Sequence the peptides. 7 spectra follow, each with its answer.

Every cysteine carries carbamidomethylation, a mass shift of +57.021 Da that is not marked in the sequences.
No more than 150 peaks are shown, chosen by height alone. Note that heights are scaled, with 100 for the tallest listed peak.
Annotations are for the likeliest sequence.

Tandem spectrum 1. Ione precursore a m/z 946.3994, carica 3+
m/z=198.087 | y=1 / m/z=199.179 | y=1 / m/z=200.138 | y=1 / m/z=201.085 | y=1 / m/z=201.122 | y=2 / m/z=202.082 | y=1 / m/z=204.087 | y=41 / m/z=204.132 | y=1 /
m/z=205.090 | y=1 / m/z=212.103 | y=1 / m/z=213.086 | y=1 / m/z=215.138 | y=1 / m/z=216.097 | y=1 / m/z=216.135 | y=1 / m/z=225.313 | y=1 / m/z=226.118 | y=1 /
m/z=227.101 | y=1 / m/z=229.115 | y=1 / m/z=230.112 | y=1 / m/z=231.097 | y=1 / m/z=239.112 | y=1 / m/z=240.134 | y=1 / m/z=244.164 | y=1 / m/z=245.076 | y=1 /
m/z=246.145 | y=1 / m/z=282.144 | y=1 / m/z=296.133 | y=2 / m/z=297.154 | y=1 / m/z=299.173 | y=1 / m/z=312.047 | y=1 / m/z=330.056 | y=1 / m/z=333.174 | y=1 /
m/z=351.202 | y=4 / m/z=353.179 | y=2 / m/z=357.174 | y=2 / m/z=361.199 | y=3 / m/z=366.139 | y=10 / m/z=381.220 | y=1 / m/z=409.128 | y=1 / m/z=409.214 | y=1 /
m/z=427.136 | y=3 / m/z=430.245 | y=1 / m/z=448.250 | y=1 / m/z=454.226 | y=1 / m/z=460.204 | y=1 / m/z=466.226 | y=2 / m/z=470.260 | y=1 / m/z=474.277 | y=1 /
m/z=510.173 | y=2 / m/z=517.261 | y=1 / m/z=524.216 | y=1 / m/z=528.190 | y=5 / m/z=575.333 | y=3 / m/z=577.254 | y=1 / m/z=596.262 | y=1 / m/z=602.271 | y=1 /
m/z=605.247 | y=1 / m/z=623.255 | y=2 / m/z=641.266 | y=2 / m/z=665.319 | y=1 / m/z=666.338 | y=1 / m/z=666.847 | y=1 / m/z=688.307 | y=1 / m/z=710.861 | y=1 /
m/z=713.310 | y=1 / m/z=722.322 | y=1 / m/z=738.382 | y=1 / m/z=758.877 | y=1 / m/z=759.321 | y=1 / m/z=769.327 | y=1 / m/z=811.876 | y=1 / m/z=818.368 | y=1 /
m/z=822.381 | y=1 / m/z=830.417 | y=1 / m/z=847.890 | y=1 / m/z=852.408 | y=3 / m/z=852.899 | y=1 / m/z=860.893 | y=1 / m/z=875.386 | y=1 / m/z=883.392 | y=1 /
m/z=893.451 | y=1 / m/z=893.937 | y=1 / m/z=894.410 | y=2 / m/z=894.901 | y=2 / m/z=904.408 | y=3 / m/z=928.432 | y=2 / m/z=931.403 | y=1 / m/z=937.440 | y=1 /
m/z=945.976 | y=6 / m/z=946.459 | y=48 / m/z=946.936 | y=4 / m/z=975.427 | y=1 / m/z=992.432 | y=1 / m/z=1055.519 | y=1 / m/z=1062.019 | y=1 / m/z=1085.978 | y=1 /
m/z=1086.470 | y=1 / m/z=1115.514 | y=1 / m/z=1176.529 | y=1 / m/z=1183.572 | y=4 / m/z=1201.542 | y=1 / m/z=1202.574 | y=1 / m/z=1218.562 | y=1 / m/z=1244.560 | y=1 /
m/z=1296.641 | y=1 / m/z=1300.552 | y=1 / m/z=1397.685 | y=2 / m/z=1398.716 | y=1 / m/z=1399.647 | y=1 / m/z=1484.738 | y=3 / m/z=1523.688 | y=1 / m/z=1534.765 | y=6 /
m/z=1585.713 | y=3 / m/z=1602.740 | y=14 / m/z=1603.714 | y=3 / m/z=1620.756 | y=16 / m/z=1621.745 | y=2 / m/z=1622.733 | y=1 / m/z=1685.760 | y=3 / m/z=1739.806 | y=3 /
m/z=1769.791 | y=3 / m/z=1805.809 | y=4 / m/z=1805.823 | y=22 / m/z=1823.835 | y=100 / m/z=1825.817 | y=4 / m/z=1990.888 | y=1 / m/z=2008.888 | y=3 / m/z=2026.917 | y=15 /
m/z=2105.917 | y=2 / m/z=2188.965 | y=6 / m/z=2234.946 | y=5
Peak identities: 361.199 [y(2)], 474.277 [y(3)], 575.333 [y(4)], 427.136 [b(3)], 641.266 [b(5)], 769.327 [b(6)], 510.173 [b(4)-H2O], 623.255 [b(5)-H2O], 204.087 [oxonium HexNAc], 366.139 [oxonium HexHexNAc], 528.190 [oxonium Hex2HexNAc], 1620.756 [Y0], 1823.835 [Y1], 2026.917 [Y2], 2188.965 [Y3], 215.138 [internal TI], 239.112 [internal HT], 205.090 [oxonium HexNAc isotope]
Shortlist: {"ECHTIQN[+1216.4229]YTLWR": "highly likely"}

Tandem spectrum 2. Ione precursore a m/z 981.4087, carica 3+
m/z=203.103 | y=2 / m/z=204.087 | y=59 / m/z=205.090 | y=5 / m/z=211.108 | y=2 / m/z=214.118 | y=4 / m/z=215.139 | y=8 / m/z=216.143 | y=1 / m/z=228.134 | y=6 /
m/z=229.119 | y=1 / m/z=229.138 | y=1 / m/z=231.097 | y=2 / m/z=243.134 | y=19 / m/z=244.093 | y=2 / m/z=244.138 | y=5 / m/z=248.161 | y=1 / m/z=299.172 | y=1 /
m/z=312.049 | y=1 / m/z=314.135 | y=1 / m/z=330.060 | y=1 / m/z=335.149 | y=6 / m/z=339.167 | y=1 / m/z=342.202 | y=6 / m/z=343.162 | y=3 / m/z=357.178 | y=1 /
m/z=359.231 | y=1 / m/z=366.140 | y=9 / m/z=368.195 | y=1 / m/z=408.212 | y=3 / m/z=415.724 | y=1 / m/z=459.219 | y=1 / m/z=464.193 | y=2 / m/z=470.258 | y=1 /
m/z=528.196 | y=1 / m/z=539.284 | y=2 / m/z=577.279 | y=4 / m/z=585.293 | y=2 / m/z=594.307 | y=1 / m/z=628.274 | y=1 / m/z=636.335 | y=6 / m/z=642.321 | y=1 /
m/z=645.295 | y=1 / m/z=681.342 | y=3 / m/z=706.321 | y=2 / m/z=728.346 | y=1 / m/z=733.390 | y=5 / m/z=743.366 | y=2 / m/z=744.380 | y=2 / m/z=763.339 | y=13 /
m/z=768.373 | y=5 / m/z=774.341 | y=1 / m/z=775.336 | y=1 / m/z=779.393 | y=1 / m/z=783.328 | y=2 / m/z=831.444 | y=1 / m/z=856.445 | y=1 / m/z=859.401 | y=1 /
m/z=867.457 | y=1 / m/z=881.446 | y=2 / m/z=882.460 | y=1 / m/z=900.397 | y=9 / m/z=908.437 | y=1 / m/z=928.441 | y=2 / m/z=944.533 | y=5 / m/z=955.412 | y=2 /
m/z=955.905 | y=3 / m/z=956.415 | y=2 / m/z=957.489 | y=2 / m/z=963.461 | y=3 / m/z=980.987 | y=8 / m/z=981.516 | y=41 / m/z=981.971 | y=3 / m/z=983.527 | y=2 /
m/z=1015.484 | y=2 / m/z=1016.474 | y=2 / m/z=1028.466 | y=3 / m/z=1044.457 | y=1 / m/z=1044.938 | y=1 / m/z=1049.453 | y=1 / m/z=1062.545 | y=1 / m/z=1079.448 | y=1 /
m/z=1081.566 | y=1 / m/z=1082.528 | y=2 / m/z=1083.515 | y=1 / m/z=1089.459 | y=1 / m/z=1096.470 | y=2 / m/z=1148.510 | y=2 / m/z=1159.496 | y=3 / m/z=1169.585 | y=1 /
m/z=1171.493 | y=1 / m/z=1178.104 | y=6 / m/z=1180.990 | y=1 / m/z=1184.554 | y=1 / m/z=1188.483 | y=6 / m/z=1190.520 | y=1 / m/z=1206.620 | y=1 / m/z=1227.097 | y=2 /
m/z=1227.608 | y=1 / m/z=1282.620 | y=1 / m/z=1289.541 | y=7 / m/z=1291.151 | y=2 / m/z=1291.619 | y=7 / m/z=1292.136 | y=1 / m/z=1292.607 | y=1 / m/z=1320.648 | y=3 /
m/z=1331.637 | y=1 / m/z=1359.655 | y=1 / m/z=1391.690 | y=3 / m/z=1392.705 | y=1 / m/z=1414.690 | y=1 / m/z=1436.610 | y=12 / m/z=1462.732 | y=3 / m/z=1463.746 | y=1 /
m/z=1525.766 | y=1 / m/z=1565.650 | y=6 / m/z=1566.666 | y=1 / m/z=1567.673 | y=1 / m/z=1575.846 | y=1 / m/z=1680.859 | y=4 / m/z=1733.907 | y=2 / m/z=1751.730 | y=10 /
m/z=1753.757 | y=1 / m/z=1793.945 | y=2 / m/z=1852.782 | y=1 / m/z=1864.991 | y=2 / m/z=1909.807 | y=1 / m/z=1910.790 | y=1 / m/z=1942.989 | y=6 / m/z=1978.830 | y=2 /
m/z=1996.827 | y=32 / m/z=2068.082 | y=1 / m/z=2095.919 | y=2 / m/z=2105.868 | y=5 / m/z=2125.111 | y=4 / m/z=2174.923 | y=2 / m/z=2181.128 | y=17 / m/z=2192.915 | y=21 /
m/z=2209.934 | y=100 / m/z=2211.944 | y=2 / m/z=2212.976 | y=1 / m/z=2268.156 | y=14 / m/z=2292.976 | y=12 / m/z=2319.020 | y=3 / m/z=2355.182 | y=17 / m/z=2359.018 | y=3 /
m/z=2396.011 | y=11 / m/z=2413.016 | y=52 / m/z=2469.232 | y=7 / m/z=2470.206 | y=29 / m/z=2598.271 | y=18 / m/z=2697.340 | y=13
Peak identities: 335.149 [y(2)], 464.193 [y(3)], 577.279 [y(4)], 706.321 [y(5)], 763.339 [y(6)], 900.397 [y(7)], 1028.466 [y(8)], 1188.483 [y(9)], 1289.541 [y(10)], 1436.610 [y(11)], 1565.650 [y(12)], 783.328 [y(12)++], 1751.730 [y(13)], 1909.807 [y(15)], 955.412 [y(15)++], 1996.827 [y(16)], 2095.919 [y(17)], 214.118 [b(2)], 645.295 [b(6)], 774.341 [b(7)], 1978.830 [y(16)-H2O], 204.087 [oxonium HexNAc], 366.140 [oxonium HexHexNAc], 528.196 [oxonium Hex2HexNAc], 2209.934 [Y0], 2413.016 [Y1], 215.139 [internal EL-CO], 243.134 [internal EL], 205.090 [oxonium HexNAc isotope], 216.143 [internal EL-CO isotope], 244.138 [internal EL isotope], 955.905 [y(15)++ isotope], 956.415 [y(15)++ 2nd isotope], 1566.666 [y(12) isotope], 1567.673 [y(12) 2nd isotope]
Shortlist: {"N[+730.2644]VSGTWEFTCQHGELECR isolated at M+2": "highly likely"}

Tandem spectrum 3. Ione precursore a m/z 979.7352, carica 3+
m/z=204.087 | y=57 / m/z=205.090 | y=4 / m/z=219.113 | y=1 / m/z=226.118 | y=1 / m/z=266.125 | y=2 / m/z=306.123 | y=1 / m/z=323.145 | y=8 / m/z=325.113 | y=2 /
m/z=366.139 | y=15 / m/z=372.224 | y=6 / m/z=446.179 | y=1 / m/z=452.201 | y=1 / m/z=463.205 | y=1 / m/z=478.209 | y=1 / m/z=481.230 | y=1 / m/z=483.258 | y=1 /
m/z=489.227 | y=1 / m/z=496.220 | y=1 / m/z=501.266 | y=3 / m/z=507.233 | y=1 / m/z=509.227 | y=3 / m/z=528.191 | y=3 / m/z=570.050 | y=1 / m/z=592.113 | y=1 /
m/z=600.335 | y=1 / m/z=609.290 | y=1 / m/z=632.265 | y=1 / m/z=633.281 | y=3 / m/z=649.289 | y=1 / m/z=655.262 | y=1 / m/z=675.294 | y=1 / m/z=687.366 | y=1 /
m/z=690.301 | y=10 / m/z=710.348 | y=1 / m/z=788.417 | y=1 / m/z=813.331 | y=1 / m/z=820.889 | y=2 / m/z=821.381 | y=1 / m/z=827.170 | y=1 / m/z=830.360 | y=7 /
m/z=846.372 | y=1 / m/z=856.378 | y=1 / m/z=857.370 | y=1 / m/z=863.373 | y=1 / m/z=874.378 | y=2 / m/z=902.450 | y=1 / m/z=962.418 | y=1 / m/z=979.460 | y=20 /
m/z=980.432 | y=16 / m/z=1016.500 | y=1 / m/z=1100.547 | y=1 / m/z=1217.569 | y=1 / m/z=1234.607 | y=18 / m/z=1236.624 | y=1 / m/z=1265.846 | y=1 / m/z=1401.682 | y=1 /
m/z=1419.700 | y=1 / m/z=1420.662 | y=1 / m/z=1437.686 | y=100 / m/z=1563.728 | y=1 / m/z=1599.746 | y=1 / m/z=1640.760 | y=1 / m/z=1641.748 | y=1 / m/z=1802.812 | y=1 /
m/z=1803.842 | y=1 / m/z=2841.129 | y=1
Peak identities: 372.224 [y(3)], 501.266 [y(4)], 788.417 [y(7)], 483.258 [y(4)-H2O], 204.087 [oxonium HexNAc], 366.139 [oxonium HexHexNAc], 528.191 [oxonium Hex2HexNAc], 820.889 [Y2++], 1234.607 [Y0], 1437.686 [Y1], 226.118 [internal PQ], 205.090 [oxonium HexNAc isotope]
Shortlist: {"FANNTSVEPQK plus an N-glycan of composition HexNAc2Hex8 (+1702.581 Da), site not determined": "highly likely"}

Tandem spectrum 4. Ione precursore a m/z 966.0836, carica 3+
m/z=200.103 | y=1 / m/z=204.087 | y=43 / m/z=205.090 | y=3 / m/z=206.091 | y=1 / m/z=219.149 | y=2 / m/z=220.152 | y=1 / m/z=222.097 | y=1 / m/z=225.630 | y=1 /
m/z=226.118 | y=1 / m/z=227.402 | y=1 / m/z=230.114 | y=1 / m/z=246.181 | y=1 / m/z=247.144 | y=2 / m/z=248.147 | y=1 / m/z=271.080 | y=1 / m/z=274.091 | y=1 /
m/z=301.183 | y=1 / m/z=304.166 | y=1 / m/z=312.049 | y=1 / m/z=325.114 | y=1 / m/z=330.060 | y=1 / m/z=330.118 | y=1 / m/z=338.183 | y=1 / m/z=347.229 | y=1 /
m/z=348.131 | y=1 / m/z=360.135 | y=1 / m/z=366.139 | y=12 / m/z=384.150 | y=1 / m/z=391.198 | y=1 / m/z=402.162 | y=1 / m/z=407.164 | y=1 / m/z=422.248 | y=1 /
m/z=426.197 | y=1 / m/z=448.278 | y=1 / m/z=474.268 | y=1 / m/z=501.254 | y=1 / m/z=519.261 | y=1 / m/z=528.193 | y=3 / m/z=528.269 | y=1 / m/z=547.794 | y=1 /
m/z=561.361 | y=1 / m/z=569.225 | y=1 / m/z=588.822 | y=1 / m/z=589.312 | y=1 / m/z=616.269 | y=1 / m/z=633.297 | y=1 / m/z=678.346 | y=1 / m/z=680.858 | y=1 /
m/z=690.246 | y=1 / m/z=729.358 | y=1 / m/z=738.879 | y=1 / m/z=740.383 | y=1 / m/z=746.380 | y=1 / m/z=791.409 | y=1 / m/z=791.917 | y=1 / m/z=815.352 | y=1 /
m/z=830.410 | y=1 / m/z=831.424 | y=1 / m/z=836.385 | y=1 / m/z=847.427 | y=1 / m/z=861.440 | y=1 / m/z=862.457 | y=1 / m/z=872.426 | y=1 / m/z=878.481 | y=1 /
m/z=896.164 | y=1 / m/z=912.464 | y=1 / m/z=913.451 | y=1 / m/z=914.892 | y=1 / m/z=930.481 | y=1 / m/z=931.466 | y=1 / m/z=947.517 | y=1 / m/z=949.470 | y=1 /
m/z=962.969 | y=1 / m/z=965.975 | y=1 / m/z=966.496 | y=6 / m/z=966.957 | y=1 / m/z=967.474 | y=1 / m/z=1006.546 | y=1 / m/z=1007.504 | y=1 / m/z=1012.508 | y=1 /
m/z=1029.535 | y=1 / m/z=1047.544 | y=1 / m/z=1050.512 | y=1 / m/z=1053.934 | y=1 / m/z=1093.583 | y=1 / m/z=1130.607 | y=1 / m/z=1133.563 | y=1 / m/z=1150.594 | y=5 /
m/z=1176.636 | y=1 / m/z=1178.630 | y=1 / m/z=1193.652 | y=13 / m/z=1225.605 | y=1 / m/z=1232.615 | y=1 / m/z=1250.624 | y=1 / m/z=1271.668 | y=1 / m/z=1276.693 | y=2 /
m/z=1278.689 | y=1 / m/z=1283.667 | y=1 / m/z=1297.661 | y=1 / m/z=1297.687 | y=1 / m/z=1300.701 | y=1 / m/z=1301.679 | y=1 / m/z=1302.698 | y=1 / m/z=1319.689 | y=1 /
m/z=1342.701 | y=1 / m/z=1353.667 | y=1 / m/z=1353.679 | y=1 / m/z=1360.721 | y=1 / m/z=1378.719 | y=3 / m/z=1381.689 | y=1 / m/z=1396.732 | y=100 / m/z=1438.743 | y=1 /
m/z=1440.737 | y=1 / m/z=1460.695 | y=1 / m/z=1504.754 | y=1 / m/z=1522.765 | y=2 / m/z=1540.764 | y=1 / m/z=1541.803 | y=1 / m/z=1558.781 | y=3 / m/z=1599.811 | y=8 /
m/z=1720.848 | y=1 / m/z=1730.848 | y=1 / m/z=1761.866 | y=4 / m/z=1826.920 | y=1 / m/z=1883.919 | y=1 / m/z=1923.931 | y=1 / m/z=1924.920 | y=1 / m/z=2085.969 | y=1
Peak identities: 448.278 [y(4)], 947.517 [y(9)], 247.144 [b(2)], 1029.535 [b(10)-H2O], 219.149 [a(2)], 204.087 [oxonium HexNAc], 366.139 [oxonium HexHexNAc], 528.193 [oxonium Hex2HexNAc], 1193.652 [Y0], 1396.732 [Y1], 1599.811 [Y2], 1761.866 [Y3], 205.090 [oxonium HexNAc isotope], 206.091 [oxonium HexNAc 2nd isotope], 220.152 [a(2) isotope], 248.147 [b(2) isotope]
Shortlist: {"VFGSQN[+1702.5813]LTTVK": "highly likely"}

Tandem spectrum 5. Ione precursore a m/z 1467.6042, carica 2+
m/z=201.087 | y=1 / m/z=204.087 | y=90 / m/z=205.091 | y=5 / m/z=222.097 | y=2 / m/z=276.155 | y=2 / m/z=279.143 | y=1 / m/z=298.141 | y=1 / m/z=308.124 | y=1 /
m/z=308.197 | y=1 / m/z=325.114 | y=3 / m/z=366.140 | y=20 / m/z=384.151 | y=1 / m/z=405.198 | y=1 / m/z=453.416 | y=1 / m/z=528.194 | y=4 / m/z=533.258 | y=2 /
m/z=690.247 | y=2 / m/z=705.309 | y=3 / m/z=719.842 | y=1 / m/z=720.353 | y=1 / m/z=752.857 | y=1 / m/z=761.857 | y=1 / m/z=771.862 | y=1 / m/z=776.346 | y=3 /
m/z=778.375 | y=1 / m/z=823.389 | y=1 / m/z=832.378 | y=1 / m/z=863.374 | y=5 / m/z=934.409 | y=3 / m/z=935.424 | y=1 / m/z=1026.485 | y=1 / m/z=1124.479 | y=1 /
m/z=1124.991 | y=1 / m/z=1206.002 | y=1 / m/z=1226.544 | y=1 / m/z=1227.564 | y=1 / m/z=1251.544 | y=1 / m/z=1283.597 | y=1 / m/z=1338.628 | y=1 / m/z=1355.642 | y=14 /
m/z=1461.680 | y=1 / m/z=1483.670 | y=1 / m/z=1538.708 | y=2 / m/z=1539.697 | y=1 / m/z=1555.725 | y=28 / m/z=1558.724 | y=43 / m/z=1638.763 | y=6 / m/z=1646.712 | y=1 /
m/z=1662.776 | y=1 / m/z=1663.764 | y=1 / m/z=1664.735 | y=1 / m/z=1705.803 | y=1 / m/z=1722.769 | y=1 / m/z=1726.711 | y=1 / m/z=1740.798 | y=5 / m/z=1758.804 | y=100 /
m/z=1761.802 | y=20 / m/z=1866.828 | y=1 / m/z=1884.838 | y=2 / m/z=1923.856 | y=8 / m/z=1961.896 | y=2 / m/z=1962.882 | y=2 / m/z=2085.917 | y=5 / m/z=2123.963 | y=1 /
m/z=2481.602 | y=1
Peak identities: 276.155 [y(2)], 533.258 [y(4)], 705.309 [y(6)], 776.346 [y(7)], 863.374 [y(8)], 934.409 [y(9)], 1355.642 [y(13)], 204.087 [oxonium HexNAc], 366.140 [oxonium HexHexNAc], 528.194 [oxonium Hex2HexNAc], 1555.725 [Y0], 1758.804 [Y1], 1961.896 [Y2], 308.197 [internal PPL], 205.091 [oxonium HexNAc isotope]
Shortlist: {"AEPPLN[+1378.4757]ASAGDQEEK": "highly likely"}

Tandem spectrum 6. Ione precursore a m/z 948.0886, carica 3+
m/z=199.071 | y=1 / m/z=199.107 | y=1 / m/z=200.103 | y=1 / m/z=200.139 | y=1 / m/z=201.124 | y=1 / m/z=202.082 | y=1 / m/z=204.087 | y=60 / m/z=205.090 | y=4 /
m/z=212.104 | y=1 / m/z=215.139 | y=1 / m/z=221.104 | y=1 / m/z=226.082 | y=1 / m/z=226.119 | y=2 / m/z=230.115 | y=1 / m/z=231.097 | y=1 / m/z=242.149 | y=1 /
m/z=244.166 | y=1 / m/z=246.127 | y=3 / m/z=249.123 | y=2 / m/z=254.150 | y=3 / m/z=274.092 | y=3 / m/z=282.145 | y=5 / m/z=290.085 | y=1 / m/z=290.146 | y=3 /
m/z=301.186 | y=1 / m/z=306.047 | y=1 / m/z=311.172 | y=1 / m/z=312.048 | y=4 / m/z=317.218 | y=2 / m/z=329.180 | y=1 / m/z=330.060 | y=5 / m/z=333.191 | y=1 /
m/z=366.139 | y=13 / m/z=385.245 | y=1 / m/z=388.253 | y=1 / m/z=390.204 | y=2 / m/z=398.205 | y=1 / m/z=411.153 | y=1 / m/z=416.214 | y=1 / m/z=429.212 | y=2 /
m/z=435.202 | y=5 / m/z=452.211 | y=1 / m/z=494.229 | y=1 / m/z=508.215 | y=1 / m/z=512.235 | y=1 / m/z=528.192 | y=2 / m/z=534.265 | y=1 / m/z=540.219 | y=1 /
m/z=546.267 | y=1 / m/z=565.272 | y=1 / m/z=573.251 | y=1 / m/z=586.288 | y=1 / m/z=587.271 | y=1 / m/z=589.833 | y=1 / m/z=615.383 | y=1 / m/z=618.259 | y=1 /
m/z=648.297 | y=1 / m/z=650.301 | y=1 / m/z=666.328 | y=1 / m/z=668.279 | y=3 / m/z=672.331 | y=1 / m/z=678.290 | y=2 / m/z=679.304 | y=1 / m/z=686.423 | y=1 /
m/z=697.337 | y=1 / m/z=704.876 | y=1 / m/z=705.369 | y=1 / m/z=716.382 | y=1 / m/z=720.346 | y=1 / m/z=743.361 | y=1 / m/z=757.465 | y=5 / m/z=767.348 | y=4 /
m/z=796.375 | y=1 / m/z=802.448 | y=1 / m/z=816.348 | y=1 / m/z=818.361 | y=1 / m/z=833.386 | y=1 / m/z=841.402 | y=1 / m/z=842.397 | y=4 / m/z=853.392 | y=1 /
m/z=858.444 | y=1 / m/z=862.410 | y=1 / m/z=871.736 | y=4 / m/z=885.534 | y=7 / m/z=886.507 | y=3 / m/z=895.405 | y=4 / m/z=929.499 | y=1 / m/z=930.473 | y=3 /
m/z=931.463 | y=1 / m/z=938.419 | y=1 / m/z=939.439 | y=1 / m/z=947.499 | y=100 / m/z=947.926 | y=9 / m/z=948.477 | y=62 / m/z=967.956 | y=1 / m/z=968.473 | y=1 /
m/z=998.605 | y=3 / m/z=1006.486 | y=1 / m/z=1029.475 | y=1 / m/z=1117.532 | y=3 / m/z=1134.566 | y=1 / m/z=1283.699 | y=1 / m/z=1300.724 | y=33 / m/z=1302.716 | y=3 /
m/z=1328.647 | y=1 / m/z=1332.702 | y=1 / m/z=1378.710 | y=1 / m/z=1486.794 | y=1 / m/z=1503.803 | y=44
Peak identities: 317.218 [y(3)], 388.253 [y(4)], 615.383 [y(6)], 686.423 [y(7)], 757.465 [y(8)], 998.605 [y(10)], 202.082 [b(2)], 416.214 [b(4)], 398.205 [b(4)-H2O], 204.087 [oxonium HexNAc], 366.139 [oxonium HexHexNAc], 528.192 [oxonium Hex2HexNAc], 1300.724 [Y0], 1503.803 [Y1], 200.103 [internal QA], 215.139 [internal TI], 242.149 [internal IQ], 205.090 [oxonium HexNAc isotope]
Shortlist: {"N[+1540.5285]STIQAANLAGLK isolated at M+1": "highly likely"}

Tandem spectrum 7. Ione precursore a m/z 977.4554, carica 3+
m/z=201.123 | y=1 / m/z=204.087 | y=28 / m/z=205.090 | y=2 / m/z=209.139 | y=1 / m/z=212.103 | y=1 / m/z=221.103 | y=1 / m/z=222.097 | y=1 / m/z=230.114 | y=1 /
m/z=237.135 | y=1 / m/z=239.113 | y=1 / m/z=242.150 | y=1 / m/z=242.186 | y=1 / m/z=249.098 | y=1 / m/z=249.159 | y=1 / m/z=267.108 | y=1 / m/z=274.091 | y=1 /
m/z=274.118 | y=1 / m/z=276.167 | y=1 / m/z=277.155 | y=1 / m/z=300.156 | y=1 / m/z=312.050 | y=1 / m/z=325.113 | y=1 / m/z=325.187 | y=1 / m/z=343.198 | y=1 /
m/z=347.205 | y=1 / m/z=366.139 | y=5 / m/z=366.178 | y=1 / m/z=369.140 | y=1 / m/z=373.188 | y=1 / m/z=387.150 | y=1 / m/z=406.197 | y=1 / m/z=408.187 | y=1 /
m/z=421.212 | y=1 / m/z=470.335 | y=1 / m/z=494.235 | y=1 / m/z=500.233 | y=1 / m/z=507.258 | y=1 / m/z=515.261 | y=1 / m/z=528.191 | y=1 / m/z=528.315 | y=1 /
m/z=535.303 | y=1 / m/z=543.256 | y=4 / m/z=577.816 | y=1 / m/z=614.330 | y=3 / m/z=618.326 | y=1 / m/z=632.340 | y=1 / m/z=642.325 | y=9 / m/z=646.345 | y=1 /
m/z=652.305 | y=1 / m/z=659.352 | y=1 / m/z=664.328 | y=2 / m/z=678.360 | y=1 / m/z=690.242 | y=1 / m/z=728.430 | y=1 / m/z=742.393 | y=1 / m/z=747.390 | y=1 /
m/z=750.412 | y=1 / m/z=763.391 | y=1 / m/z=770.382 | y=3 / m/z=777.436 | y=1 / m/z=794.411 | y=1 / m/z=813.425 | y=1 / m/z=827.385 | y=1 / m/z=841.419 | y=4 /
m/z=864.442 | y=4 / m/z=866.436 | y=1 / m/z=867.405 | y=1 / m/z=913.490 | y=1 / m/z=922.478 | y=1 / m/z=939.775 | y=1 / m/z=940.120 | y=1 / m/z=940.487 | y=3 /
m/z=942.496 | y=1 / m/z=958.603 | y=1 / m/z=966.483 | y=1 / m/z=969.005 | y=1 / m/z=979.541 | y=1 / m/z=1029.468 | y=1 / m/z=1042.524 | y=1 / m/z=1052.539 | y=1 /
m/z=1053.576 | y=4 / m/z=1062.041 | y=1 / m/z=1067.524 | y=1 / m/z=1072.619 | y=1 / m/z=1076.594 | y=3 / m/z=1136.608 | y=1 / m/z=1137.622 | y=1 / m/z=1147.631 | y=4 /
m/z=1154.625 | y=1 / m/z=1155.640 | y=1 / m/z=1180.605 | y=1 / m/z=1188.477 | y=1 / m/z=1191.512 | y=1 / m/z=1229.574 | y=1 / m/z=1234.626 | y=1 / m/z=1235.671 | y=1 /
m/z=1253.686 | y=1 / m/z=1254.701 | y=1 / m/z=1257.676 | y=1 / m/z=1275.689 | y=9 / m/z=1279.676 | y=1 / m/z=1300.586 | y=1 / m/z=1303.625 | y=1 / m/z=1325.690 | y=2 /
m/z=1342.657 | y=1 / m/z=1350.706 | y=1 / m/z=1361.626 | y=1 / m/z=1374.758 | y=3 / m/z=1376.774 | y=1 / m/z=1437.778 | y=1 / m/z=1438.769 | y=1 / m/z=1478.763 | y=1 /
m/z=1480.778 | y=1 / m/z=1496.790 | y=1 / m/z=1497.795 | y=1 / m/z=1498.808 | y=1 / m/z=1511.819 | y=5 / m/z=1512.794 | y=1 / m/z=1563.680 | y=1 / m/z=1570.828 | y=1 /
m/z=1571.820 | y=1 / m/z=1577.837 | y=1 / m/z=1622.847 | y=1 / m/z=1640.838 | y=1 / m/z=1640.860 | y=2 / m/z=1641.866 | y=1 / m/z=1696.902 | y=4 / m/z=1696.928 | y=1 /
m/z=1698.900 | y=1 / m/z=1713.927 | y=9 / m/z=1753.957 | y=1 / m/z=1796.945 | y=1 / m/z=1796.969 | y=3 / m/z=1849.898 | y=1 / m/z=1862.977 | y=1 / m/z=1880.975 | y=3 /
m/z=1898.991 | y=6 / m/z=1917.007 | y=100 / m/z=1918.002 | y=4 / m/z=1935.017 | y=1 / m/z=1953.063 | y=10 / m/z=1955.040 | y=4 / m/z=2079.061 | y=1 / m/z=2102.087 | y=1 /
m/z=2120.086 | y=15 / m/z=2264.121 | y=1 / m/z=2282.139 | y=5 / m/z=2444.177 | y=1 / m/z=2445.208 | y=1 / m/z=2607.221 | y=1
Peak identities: 543.256 [b(4)], 642.325 [b(5)], 770.382 [b(6)], 841.419 [b(7)], 940.487 [b(8)], 1053.576 [b(9)], 1235.671 [b(11)-H2O], 515.261 [a(4)], 614.330 [a(5)], 813.425 [a(7)], 204.087 [oxonium HexNAc], 366.139 [oxonium HexHexNAc], 528.191 [oxonium Hex2HexNAc], 1713.927 [Y0], 1917.007 [Y1], 2120.086 [Y2], 2282.139 [Y3], 2444.177 [Y4], 201.123 [internal TV], 209.139 [internal HV-CO], 237.135 [internal HV], 239.113 [internal EH-CO], 249.098 [internal EH-H2O], 267.108 [internal EH], 366.178 [internal EHV], 494.235 [internal EHVQ], 205.090 [oxonium HexNAc isotope], 1918.002 [Y1 isotope]
Shortlist: {"YLEHVQAVITVN[+1216.4229]ATR": "highly likely"}

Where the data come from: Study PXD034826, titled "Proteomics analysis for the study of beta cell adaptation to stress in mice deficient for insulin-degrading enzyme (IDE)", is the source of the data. The biological material was derived from Mus musculus. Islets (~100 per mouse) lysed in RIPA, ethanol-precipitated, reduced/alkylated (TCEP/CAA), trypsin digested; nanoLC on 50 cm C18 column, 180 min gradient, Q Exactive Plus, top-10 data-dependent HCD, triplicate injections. Digest: trypsin. Multiply charged fragments may be listed at their singly charged m/z, since the data were charge-deconvoluted.